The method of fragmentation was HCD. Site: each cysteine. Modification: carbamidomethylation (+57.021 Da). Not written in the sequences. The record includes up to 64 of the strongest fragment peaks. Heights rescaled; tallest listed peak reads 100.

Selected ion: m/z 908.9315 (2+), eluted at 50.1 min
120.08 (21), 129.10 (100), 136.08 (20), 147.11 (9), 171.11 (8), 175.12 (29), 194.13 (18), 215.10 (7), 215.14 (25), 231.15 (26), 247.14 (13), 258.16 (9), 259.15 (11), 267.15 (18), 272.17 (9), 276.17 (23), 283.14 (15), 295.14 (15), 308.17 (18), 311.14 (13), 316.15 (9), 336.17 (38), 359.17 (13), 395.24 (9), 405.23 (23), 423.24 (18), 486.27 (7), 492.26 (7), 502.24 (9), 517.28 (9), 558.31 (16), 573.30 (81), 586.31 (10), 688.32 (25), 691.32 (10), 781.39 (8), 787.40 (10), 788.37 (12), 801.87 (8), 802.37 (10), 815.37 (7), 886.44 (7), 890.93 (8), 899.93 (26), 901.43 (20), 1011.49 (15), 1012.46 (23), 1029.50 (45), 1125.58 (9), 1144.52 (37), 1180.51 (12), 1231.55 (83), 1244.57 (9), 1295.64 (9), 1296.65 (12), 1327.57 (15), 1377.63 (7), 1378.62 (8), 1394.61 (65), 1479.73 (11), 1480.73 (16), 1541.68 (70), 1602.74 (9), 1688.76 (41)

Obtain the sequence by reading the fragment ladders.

The neutral mass is 1815.848 Da for the 2+ precursor at m/z 908.9315.

We read the y series from the C-terminus, starting from water plus a proton (19.018):
y2 215.14: +196.12 = a gap consistent with P + V
y4 486.27: +271.13 = a gap consistent with D + R
y5 573.30: +87.03 = S
y6 688.32: +115.02 = D
y7 787.40: +99.08 = V
y8 901.43: +114.03 = N
y9 1029.50: +128.07 = Q
y10 1144.52: +115.02 = D
y11 1231.55: +87.03 = S
y12 1394.61: +163.06 = Y
y13 1541.68: +147.07 = F
y14 1688.76: +147.08 = F
From: last y ion; to: whole peptide (MH+); difference: 128.10 = K

b ladder, starting at 1.007 for a proton, read from the N-terminus:
b2 276.17: +275.16 = a gap consistent with F + K
b3 423.24: +147.07 = F
b4 586.31: +163.07 = Y
b6 788.37: +202.06 = a gap consistent with A + M, or D + S
b 1244.57: +456.20 = an unread stretch
b 1602.74: +358.17 = an unread stretch
Remaining mass between the last b ion and MH+ - H2O: 196.11 = a gap consistent with P + V

These steps get as far as KFFYSDQNVDS(271.13 Da)(196.12 Da), leaving the gaps open.

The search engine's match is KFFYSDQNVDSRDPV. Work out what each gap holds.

Gap 271.13 -> RD (271.128)
Gap 196.12 -> PV (196.121)
Peptide mass: 1815.843 Da (calculated).

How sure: 0.99
Explained peaks: 215.14 is y2; 486.27 is y4; 573.30 is y5; 688.32 is y6; 787.40 is y7; 901.43 is y8; 1029.50 is y9; 1144.52 is y10; 1231.55 is y11; 1394.61 is y12; 1541.68 is y13; 1688.76 is y14; 276.17 is b2; 423.24 is b3; 586.31 is b4; 788.37 is b6; 1244.57 is b10; 1602.74 is b13; 801.87 is b13 2+; 1011.49 is y9-H2O; 258.16 is b2-H2O; 259.15 is b2-NH3; 405.23 is b3-H2O; 1012.46 is b8-H2O; 395.24 is a3; 558.31 is a4; 899.93 is precursor-H2O 2+; 215.10 is int(VD); 267.15 is int(FF-CO); 283.14 is int(FY-CO); 295.14 is int(FF); 311.14 is int(FY); 359.17 is int(DSR); 120.08 is immonium F; 136.08 is immonium Y; 802.37 is b13 2+ iso1